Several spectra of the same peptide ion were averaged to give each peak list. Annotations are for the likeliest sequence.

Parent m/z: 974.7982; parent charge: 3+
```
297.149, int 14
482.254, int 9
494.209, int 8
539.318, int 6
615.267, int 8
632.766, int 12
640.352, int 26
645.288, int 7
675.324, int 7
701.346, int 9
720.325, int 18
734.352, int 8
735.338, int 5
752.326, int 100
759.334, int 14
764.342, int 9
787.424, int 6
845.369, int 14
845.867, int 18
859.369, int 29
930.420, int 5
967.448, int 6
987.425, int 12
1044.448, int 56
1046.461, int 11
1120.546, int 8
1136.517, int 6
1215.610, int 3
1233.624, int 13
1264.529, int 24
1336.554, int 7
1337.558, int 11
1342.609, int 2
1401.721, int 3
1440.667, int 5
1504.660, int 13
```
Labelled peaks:
- 859.369: y6
- 987.425: y7
- 494.209: y7++
- 1044.448: y8
- 1264.529: y10
- 632.766: y10++
- 752.326: y13++
- 845.369: y14++
- 1120.546: b11
- 1233.624: b12
- 1342.609: y12-CH4SO
- 720.325: y13-CH4SO++
- 640.352: b7-H2O
- 787.424: b8-H2O
- 1215.610: b12-H2O
- 297.149: int(PAAG)
- 845.867: y14++ iso1
Leading candidate: VLATSSVFGEEIWPAAGYGQTM(ox)YC(cam)IR (fairly confident)
Theoretical neutral mass: 2921.3728 Da
Cleavages seen: 7 of 25

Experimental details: Organism(s): Zea mays. Fragmented by CID.